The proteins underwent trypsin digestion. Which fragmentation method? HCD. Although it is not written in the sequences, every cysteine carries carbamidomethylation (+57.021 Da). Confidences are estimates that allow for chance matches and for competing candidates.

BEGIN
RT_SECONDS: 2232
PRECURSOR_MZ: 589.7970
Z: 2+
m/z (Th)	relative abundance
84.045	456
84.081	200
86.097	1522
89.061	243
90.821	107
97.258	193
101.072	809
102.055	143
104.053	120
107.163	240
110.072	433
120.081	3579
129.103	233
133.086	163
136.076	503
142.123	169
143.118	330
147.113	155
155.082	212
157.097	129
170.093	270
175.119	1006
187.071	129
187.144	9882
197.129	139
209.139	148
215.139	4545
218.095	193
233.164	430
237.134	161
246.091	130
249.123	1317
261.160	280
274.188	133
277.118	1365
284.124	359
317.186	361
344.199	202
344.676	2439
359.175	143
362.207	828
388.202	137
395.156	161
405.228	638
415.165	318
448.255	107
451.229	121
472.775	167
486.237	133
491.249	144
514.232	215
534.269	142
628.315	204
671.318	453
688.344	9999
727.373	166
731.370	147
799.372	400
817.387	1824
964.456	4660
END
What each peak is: {"imm E-18": 84.045, "imm L/I": 86.097, "imm E": 102.055, "imm M": 104.053, "imm F": 120.081, "internal-PG": 155.082, "y1": 175.119, "internal-GE": 187.071, "a2": 187.144, "b2-18": 197.129, "b2": 215.139, "internal-LF-28": 233.164, "internal-FE-28": 249.123, "internal-LF": 261.160, "y2": 274.188, "internal-FE": 277.118, "internal-EPG": 284.124, "b3-18": 344.199, "y6(2+)": 344.676, "b3": 362.207, "y3-17": 388.202, "y3": 405.228, "internal-PGEM": 415.165, "b4": 491.249, "internal-PGEMV": 514.232, "y4": 534.269, "y6-17": 671.318, "y6": 688.344, "y7-18": 799.372, "y7": 817.387, "y8": 964.456}
Top hit: TLFEPGEMVR
Certainty: very strong, 99%
Formula: C52H83N13O16S; Calculated monoisotopic mass: 1177.5801 Da; Matched intensity: 88%; Cleavages seen: 7 of 9; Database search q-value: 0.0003; Precursor neutral mass: 1177.579 Da; Order taken from the database: T1-L2, P5-G6